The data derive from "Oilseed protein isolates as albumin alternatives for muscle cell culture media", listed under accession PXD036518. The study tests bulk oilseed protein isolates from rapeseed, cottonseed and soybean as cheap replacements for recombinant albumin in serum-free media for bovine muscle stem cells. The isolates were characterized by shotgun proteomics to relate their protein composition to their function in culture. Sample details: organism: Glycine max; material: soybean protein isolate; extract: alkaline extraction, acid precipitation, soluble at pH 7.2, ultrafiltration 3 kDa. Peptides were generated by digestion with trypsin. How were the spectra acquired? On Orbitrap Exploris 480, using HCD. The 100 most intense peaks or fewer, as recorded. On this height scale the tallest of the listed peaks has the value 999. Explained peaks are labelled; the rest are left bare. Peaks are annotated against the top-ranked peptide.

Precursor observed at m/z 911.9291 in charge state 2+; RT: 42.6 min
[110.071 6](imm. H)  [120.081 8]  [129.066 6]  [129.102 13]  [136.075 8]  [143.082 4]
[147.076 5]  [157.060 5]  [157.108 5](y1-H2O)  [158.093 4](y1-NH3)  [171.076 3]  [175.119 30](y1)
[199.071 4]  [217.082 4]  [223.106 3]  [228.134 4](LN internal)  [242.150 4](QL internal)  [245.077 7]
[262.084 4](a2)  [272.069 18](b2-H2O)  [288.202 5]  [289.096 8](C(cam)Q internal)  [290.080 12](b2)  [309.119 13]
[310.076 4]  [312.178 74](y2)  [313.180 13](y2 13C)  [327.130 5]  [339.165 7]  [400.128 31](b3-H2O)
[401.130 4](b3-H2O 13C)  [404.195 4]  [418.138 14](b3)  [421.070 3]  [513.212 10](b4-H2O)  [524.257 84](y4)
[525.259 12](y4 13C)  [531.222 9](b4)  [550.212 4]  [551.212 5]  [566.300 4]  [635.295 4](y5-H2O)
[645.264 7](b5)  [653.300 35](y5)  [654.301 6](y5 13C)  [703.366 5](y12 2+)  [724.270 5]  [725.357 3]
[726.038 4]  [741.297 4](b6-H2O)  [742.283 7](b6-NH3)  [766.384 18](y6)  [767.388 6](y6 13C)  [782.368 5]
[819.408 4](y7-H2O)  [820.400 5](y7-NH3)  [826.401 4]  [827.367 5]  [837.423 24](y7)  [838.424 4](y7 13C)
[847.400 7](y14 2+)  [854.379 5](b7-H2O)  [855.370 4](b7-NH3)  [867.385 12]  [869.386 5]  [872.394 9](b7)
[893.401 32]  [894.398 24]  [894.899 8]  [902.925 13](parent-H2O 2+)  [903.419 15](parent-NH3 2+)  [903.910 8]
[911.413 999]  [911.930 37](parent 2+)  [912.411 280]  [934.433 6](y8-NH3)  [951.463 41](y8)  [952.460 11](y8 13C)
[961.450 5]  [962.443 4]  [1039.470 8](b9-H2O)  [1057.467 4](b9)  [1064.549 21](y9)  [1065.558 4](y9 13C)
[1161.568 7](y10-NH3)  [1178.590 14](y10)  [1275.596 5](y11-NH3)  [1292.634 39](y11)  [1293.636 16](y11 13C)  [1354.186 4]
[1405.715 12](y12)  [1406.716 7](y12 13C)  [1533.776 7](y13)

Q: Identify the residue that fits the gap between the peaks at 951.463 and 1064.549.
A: The separation is 113.086, consistent with leucine or isoleucine (L/I) at residue mass 113.084.

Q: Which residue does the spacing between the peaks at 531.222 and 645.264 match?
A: The interval measures 114.042 and matches asparagine (N), residue mass 114.043.

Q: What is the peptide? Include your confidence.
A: EC(cam)QLNNLNALEPDHR
Match confidence: almost certain, 99%

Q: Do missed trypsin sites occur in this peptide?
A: Count: 0.

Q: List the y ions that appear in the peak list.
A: y1, y2, y4, y5, y6, y7, y8, y9, y10, y11, y12, y13 and y14.

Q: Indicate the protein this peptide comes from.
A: Glycinin G4 (GY4, P02858, Glycine max), residues 31 to 45 (shared; other genes: 2).